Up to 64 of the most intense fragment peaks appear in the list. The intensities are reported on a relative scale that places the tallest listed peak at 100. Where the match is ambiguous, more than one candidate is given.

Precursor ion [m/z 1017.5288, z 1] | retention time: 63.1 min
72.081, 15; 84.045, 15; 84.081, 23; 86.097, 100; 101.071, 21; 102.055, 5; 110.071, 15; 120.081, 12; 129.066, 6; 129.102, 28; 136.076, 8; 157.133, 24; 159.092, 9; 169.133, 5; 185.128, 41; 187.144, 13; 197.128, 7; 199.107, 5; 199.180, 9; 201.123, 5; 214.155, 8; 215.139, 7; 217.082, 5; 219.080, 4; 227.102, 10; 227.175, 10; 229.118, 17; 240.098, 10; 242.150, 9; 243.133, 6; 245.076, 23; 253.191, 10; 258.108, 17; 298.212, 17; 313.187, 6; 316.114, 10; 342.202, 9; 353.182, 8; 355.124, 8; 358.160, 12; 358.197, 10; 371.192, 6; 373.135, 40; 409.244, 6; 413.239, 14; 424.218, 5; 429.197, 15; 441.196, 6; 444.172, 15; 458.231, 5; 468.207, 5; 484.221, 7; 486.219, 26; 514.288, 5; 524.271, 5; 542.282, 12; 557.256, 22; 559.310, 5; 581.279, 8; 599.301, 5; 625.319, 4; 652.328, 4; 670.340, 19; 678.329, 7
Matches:
* ALIDEQILC, 98%
PTMs: none
Molecular formula: C44H76N10O15S
Calculated mass: 1016.5212 Da
Mass error: +0.3 ppm
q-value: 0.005
Taxon: Homo sapiens
Fragment matches: 84.045 immonium E-H2O | 86.097 immonium L/I | 101.071 immonium Q | 102.055 immonium E | 157.133 a2 | 185.128 b2 | 298.212 b3 | 342.202 LID internal | 353.182 EQI-H2O internal | 355.124 DEQ-H2O internal | 358.160 IDE internal | 371.192 EQI internal | 373.135 DEQ internal | 413.239 b4 | 486.219 IDEQ internal | 514.288 a5 | 524.271 b5-H2O | 542.282 b5 | 652.328 b6-H2O | 670.340 b6

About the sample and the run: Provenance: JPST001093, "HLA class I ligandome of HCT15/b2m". The sample material stems from Homo sapiens. Protease treatment was omitted before the peptides were measured. Acquired on Q Exactive.